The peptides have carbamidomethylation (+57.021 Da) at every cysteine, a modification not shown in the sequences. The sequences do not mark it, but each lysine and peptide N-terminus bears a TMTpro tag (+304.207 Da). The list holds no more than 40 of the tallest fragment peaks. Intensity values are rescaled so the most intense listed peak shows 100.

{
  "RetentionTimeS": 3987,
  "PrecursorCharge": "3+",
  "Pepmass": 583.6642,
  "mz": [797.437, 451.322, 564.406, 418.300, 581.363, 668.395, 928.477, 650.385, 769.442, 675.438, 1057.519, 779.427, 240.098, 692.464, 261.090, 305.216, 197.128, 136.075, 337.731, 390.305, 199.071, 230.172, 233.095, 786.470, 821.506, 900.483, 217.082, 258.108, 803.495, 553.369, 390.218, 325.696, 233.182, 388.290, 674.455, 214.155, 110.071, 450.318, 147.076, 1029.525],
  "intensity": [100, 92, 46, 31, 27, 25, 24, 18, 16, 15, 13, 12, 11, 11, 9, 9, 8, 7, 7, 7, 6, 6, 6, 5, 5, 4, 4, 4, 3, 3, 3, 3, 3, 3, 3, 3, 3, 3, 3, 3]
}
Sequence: LYSEMEQLK, near certain
Elemental formula: C66[13C]14H131N13[15N]4O23S
Explained intensity: 91%
Bond coverage: 8 of 8
Source protein: SHC SH2 domain-binding protein 1 (SHCBP1, Q8NEM2)
Location: 288-296
Stretches of unproven order: none
Fragment ions: immonium Y (136.075); internal SE-H2O (199.071); internal SE (217.082); internal EM-CO (233.095); internal EQ-H2O (240.098); internal EQ (258.108); internal EM (261.090); tag ion (305.216); a1 (390.305); b1 (418.300); y1 (451.322); a2 (553.369); y2 (564.406); b2 (581.363); b3-H2O (650.385); b3 (668.395); y3-H2O (674.455); y3-NH3 (675.438); y3 (692.464); a4 (769.442); b4-H2O (779.427); b4 (797.437); y4-H2O (803.495); y4 (821.506); a5 (900.483); b5 (928.477); a6 (1029.525); b6 (1057.519)

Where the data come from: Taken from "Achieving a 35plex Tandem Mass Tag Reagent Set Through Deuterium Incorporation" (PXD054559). Sampled organism(s): Homo sapiens. Conditions of this sample: material: cells. enzyme=trypsin. Peptides were fragmented with HCD.